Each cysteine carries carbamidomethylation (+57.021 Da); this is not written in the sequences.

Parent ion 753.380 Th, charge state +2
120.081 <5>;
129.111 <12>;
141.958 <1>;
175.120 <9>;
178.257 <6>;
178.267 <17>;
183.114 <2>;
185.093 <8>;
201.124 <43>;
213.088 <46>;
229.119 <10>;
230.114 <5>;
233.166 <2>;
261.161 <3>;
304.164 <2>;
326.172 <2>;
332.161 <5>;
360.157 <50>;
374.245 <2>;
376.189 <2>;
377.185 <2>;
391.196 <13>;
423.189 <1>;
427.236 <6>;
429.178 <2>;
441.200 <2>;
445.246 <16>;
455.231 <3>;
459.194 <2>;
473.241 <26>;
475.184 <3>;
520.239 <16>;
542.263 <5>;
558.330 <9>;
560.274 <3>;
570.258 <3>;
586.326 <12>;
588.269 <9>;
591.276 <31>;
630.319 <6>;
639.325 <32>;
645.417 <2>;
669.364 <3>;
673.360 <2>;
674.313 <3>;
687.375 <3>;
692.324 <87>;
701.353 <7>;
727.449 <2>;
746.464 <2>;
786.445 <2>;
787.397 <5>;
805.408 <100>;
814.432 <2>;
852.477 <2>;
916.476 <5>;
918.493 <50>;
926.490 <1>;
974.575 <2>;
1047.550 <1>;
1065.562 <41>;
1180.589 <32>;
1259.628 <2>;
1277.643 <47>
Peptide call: DLPDFLLTAESER
Confidence: almost certain
Could also be: none close
Elemental formula: C66H104N16O24
Backbone bonds with an ion: 11 of 12
Taxon: Rhizobium etli
Observed mass: 1504.745 Da
Peak assignments:
120.081 <5> immonium F;
129.111 <12> ?;
141.958 <1> ?;
175.120 <9> y1;
178.257 <6> ?;
178.267 <17> ?;
183.114 <2> ?;
185.093 <8> int(PD-CO);
201.124 <43> a2;
213.088 <46> int(PD);
229.119 <10> b2;
230.114 <5> ?;
233.166 <2> int(FL-CO);
261.161 <3> int(FL);
304.164 <2> y2;
326.172 <2> b3;
332.161 <5> ?;
360.157 <50> int(PDF);
374.245 <2> int(FLL);
376.189 <2> int(DFL);
377.185 <2> ?;
391.196 <13> y3;
423.189 <1> b4-H2O;
427.236 <6> ?;
429.178 <2> ?;
441.200 <2> b4;
445.246 <16> ?;
455.231 <3> ?;
459.194 <2> ?;
473.241 <26> int(LPDF);
475.184 <3> ?;
520.239 <16> y4;
542.263 <5> ?;
558.330 <9> ?;
560.274 <3> a5;
570.258 <3> b5-H2O;
586.326 <12> int(PDFLL);
588.269 <9> b5;
591.276 <31> y5;
630.319 <6> y11-H2O++;
639.325 <32> y11++;
645.417 <2> ?;
669.364 <3> ?;
673.360 <2> a6;
674.313 <3> y6-H2O;
687.375 <3> int(PDFLLT);
692.324 <87> y6;
701.353 <7> b6;
727.449 <2> ?;
746.464 <2> ?;
786.445 <2> a7;
787.397 <5> y7-H2O;
805.408 <100> y7;
814.432 <2> b7;
852.477 <2> ?;
916.476 <5> ?;
918.493 <50> y8;
926.490 <1> ?;
974.575 <2> ?;
1047.550 <1> y9-H2O;
1065.562 <41> y9;
1180.589 <32> y10;
1259.628 <2> y11-H2O;
1277.643 <47> y11

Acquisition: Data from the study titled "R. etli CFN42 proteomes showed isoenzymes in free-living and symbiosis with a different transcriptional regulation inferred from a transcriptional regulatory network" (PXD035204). The biological material was derived from Rhizobium etli CFN 42. The proteins had been digested by trypsin. Mass spectrometer: LTQ. Fragmentation method: HCD.